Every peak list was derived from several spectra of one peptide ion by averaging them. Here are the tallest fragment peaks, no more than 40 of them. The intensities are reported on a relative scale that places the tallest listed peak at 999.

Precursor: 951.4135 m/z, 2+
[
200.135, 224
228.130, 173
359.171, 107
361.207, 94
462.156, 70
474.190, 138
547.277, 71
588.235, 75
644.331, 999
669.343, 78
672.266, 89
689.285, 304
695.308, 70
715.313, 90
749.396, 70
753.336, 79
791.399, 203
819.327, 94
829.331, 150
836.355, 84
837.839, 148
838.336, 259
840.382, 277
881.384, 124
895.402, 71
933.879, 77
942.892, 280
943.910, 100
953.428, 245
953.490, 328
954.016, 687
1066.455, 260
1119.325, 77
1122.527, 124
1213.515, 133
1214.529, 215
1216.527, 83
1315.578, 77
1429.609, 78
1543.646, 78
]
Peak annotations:
- 200.135: a2
- 228.130: b2
- 359.171: b3
- 361.207: y3
- 462.156: internal MDNT
- 474.190: b4
- 547.277: y4
- 588.235: b5
- 644.331: y5
- 672.266: b6-NH3
- 689.285: b6
- 791.399: y6
- 819.327: b7-NH3
- 829.331: y13-NH3(2+)
- 836.355: b7
- 837.839: y13(2+)
- 838.336: y13(2+) M+1
- 942.892: precursor-NH3(2+)
- 1066.455: y8
- 1213.515: y9
- 1543.646: y12
Potential peptides:
1. NIMDNTFDC[Carbamidomethyl]FPWDVK (very high)
Mods: carbamidomethylation on C9 | Formula: C85H120N20O26S2 | Monoisotopic mass: 1900.8124 Da | Matched intensity: 58% | Bond coverage: 10 of 14

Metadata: The sample under study is from Zea mays. The peptide ions were fragmented by CID.